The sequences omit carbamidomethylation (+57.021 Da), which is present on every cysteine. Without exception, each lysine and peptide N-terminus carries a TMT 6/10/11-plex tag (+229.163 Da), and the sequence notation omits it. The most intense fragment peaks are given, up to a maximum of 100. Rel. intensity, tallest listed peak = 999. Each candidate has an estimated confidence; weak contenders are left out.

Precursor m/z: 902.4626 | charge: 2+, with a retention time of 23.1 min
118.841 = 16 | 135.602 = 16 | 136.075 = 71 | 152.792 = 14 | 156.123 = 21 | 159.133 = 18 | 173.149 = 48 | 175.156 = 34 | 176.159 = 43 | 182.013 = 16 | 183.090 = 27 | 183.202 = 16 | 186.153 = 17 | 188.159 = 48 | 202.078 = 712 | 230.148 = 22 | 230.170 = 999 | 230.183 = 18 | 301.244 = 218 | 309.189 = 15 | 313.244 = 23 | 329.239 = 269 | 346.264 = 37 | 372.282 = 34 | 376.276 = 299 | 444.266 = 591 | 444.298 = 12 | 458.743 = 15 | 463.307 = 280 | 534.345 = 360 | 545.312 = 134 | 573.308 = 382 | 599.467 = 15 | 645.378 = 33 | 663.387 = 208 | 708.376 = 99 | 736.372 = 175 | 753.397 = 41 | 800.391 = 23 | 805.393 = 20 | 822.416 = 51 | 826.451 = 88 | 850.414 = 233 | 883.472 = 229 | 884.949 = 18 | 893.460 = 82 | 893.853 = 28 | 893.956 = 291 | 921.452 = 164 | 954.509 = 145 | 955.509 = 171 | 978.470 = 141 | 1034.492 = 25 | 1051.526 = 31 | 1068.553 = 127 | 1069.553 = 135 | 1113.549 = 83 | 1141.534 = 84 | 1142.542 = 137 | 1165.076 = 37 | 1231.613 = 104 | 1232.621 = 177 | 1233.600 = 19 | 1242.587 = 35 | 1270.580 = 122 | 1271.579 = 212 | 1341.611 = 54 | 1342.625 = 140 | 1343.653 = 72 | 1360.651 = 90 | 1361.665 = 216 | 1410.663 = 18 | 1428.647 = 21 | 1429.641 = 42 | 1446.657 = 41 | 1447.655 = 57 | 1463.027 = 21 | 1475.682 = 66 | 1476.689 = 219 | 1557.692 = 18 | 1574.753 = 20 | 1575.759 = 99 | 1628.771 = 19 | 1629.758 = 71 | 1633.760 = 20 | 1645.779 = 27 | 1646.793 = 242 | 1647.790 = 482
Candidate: VDEYNAGYEASK (0.99)
Elemental formula: C74[13C]8H124N16[15N]2O27 | Calculated monoisotopic mass: 1802.9092 Da | Bond coverage: 11 of 11 | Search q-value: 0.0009 | Peptide ends: one end was not made by the enzyme
Fragment matches: {"230.170": "cleaved tag", "444.266": "b2", "573.308": "b3", "534.345": "y3", "376.276": "y1", "893.956": "p-17^2+", "463.307": "y2", "329.239": "b1", "850.414": "b5", "883.472": "y6", "301.244": "a1", "663.387": "y4", "736.372": "b4", "955.509": "y7 13C", "921.452": "b6", "954.509": "y7", "978.470": "b7", "1069.553": "y8 13C", "545.312": "a3", "1068.553": "y8", "1270.580": "b9", "1231.613": "y9", "708.376": "a4", "1360.651": "y10", "826.451": "y5", "1141.534": "b8", "893.460": "p-18^2+", "136.075": "Imm-Y", "1475.682": "y11", "1341.611": "b10", "822.416": "a5", "1242.587": "a9", "645.378": "y4-18", "1051.526": "y8-17", "1428.647": "b11"}

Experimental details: Material from Chryseobacterium sp. P567 was analysed. Recorded for this sample: strain: WX1; material: cells; time: 24 h; medium: doxycycline degradation medium. Peptides were generated by digestion with trypsin. The mass spectrometer used was Orbitrap Exploris 480, with HCD as the fragmentation method.